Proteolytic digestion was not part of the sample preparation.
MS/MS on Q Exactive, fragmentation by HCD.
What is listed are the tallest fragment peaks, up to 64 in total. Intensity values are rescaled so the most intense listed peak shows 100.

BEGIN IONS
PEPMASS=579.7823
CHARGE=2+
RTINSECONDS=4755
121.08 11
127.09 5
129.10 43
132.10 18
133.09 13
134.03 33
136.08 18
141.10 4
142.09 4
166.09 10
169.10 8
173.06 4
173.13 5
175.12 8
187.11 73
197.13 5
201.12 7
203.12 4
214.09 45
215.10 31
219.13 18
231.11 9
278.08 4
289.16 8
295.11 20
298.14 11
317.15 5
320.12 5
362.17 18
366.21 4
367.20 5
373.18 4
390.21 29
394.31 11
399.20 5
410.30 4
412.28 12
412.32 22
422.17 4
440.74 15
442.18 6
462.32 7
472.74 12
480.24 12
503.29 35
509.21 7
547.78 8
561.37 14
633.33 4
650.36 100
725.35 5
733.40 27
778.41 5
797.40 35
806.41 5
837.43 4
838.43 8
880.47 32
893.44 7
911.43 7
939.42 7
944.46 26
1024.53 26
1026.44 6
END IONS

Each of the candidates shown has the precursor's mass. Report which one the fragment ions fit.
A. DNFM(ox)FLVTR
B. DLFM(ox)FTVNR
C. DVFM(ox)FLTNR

Final answer: C, DVFM(ox)FLTNR.

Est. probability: 0.99
Assignments: 650.36 [y5] | 187.11 [a2] | 503.29 [y4] | 797.40 [y6] | 880.47 [y7-CH4SO] | 215.10 [b2] | 390.21 [y3] | 733.40 [y6-CH4SO] | 944.46 [y7] | 295.11 [internal FM(ox)] | 362.17 [b3] | 440.74 [y7-CH4SO 2+] | 472.74 [y7 2+] | 547.78 [precursor-CH4SO 2+] | 175.12 [y1] | 289.16 [y2] | 509.21 [b4] | 442.18 [internal FM(ox)F] | 367.20 [y6-CH4SO 2+] | 806.41 [b7-CH4SO] | 399.20 [y6 2+] | 373.18 [y3-NH3] | 633.33 [y5-NH3]